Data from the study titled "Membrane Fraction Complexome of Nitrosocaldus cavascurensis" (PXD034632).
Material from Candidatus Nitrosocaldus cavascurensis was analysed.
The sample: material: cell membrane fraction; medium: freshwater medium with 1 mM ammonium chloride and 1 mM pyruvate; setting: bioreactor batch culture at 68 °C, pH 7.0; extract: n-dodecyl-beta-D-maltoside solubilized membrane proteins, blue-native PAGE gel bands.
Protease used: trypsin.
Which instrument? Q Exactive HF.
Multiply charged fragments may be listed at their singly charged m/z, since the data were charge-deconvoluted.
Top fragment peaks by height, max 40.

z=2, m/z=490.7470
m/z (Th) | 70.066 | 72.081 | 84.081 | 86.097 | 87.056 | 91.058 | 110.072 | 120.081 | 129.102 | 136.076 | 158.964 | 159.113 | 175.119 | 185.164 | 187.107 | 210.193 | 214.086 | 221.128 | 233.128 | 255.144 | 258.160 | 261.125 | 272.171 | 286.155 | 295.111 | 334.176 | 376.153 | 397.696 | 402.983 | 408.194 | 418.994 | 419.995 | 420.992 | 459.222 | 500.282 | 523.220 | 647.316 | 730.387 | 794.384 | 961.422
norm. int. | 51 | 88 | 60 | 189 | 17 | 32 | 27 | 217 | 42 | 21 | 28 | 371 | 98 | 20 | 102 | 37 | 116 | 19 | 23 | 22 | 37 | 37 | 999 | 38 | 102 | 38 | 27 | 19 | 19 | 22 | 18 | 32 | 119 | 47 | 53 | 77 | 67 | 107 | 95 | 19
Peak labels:
* 175.119 = y1
* 272.171 = y2
* 500.282 = y4
* 647.316 = y5
* 794.384 = y6
* 397.696 = y6++
* 187.107 = b2
* 334.176 = b3
* 255.144 = y2-NH3
* 730.387 = y6-CH4SO
* 159.113 = a2
* 261.125 = int. M[Oxidation]L
* 295.111 = int. FM[Oxidation]
* 376.153 = int. M[Oxidation]LD
* 408.194 = int. FM[Oxidation]L
* 523.220 = int. FM[Oxidation]LD
* 70.066 = Imm-P
* 72.081 = Imm-V
* 86.097 = Imm-L/I
* 120.081 = Imm-F
Rank 1: SVFM[Oxidation]LDPR
Estimated confidence: 99%
Modified residues: oxidation on M4 | Elemental formula: C43H69N11O13S | Matched intensity: 78% | Bond coverage: 5 of 7 | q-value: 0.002 | Protein: Uncharacterized protein (NCAV_1290, A0A2K5AS50) | Residues: 106-113 | Organism: Candidatus Nitrosocaldus | Neutral mass: 979.479 Da | Stretches of unproven order: S1-V2, L5-D6